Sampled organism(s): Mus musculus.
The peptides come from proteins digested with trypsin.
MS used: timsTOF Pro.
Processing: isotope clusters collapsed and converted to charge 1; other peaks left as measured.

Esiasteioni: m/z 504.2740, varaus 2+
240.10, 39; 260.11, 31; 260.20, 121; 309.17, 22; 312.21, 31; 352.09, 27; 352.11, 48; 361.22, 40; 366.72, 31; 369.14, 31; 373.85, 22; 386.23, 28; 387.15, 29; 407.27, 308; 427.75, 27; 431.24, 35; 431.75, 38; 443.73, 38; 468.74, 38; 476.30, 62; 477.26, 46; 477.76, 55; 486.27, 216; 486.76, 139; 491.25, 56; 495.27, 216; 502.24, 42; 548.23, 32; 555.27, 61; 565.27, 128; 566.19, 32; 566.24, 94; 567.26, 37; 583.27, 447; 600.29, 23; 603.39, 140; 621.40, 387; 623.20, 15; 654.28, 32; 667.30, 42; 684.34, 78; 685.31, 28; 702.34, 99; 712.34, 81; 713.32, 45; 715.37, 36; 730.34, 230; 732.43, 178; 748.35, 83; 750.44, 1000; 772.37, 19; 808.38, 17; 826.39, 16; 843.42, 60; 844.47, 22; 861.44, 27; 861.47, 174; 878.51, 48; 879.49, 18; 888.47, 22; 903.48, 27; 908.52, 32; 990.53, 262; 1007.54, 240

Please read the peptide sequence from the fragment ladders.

With m/z 504.2740 and charge 2+, the precursor has a neutral mass of 1006.533 Da.

In the y series, reading runs from the C-terminus and begins at water plus a proton (19.018):
y2 260.20: +241.18 = maybe K + L/I; order not shown
y3 407.27: +147.07 = F
y(n) 621.40: +214.13 = maybe L/I + T; order not shown
y(n) 750.44: +129.04 = E
y(n) 878.51: +128.07 = Q
How far from the last y ion to MH+? 129.03 = E

With a proton (1.007) as the starting point, the b ladder from the N-terminus reads:
b(n) 387.15: +386.14 = a gap, left open
b(n) 748.35: +361.20 = a gap, left open
b(n) 861.44: +113.09 = L/I
MH+ minus water minus the last b ion: 128.09 = K

These steps get as far as EQE(214.13 Da)FLK, leaving the gaps open. Each L may be isoleucine.

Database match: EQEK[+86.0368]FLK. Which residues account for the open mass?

214.13 Da is K[+86.0368], whose residues add up to 214.132.
Whole peptide: calculated 1006.534 Da, measured 1006.533.

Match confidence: highly likely, 90%
Peaks accounted for: 240.10 b2-18; 260.20 y2; 366.72 y5-18^2; 369.14 b3-18; 387.15 b3; 407.27 y3; 431.24 y6-17^2; 491.25 EK[+86.0368]F internal; 495.27 precursor-18^2; 583.27 b4-18; 603.39 y4-18; 621.40 y4; 730.34 b5-18; 732.43 y5-18; 748.35 b5; 750.44 y5; 843.42 b6-18; 861.44 b6; 861.47 y6-17; 878.51 y6; 1007.54 precursor